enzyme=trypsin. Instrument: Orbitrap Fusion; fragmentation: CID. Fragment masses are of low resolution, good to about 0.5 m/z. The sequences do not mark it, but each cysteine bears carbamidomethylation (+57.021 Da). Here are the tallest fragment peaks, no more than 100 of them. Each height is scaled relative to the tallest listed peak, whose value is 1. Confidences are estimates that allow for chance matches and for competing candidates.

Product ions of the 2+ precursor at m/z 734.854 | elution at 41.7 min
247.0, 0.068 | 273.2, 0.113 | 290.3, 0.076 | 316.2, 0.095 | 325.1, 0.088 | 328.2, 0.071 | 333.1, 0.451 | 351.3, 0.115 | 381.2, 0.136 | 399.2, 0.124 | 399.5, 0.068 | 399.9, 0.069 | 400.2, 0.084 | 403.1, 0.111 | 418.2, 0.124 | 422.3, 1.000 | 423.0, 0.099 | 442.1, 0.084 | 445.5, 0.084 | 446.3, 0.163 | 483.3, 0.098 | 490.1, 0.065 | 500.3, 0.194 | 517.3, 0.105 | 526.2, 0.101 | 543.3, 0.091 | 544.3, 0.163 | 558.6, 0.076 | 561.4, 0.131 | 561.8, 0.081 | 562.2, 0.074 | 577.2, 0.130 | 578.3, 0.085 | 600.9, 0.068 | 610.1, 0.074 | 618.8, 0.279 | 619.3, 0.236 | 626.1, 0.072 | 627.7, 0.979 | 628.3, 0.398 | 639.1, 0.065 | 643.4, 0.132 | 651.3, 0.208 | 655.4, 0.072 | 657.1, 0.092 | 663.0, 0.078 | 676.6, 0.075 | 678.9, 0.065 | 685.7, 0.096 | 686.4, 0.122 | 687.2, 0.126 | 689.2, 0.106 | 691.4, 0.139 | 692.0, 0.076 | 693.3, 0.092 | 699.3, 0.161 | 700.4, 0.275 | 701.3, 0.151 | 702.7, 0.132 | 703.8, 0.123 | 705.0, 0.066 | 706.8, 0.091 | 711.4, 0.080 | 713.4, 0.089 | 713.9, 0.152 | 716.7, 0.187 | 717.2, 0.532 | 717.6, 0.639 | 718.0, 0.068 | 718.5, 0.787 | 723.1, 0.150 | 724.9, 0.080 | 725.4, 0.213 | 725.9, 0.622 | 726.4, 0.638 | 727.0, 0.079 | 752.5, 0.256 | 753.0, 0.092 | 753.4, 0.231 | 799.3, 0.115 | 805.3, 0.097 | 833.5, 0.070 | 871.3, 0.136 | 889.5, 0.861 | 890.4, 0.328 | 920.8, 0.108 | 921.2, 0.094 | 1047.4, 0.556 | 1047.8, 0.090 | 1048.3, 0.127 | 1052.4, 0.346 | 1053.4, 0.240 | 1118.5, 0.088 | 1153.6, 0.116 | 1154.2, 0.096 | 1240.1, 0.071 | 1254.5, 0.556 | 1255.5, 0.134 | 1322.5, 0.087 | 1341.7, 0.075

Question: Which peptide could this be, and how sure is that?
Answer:
* TITTYHTNDAGFK (confidence 99%)

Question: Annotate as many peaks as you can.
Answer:
351.3  y3+
422.3  y4+
651.3  y6+
752.5  y7+
889.5  y8+
445.5  y8++
1052.4  y9+
1153.6  y10+
1254.5  y11+
627.7  y11++
316.2  b3+
717.6  b6+
1047.4  b9+
1118.5  b10+
1322.5  b12+
399.2  b4-H2O+
699.3  b6-H2O+
725.9  precursor-H2O++
890.4  y8+ isotope
1053.4  y9+ isotope
1255.5  y11+ isotope

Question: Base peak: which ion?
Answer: You are looking at y4+ at m/z 422.3, which corresponds to the last 4 residues (AGFK), charge 1+.

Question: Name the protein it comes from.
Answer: Eukaryotic translation initiation factor 3 subunit G (AB1Y20_009192, A0AB34K1G2), residues 33 to 45.

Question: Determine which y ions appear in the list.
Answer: y3, y4, y6, y7, y8, y9, y10 and y11.